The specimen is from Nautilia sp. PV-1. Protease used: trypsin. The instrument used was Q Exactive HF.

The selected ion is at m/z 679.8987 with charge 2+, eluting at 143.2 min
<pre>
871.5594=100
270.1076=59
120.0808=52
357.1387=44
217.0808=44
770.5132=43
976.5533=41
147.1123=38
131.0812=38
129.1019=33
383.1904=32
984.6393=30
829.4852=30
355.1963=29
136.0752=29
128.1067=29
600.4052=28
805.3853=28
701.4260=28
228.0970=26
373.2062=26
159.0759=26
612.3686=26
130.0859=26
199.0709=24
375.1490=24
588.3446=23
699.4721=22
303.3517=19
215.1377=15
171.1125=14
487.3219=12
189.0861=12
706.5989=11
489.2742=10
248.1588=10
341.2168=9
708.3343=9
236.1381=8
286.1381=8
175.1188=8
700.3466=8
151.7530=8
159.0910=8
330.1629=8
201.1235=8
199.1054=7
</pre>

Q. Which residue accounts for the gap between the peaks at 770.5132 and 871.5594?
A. The spacing of 101.0462 matches threonine (T), whose residue mass is 101.0477.

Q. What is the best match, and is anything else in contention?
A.
1. SASEITAVINLIK (confident, 99%)

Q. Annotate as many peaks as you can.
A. 871.5594 -> y8+ | 357.1387 -> b4-H2O+ | 770.5132 -> y7+ | 147.1123 -> y1+ | 131.0812 -> a2+ | 129.1019 -> y1-H2O+ | 984.6393 -> y9+ | 600.4052 -> y5+ | 228.0970 -> b3-H2O+ | 159.0759 -> b2+ | 130.0859 -> y1-NH3+ | 375.1490 -> b4+ | 699.4721 -> y6+ | 487.3219 -> y4+ | 341.2168 -> internal INL | 330.1629 -> internal SEI